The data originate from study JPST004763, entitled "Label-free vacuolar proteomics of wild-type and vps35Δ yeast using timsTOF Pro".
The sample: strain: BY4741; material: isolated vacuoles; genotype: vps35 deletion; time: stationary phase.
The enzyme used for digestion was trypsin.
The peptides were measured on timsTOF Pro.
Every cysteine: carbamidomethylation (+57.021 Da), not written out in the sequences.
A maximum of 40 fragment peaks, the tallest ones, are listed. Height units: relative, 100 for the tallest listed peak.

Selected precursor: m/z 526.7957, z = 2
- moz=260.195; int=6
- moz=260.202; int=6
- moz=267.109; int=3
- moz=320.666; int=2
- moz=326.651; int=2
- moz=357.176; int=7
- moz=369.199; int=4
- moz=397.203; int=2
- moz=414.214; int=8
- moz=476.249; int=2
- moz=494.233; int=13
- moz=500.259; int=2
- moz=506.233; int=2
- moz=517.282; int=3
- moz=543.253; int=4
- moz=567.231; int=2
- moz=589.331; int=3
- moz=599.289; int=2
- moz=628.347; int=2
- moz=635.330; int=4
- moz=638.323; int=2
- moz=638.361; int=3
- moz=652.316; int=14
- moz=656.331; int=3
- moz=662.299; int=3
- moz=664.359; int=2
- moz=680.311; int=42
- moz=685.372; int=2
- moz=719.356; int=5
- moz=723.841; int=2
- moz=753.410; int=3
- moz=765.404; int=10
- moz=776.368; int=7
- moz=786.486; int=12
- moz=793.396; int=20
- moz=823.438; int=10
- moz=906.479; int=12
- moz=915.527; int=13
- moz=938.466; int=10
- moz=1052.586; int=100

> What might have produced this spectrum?
1. HELNWLIK (confidence 0.99)

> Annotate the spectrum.
260.195 y2, 267.109 b2, 357.176 internal-ELN, 397.203 b6²⁺, 414.214 internal-LNW, 494.233 b4, 543.253 internal-ELNW, 652.316 a5, 662.299 b5-H2O, 680.311 b5, 765.404 a6, 776.368 b6-NH3, 786.486 y6, 793.396 b6, 906.479 b7, 915.527 y7, 1052.586 precursor

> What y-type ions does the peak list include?
y2, y6 and y7.

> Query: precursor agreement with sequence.
The theoretical m/z is 526.7980, which gives an error of -4.4 ppm.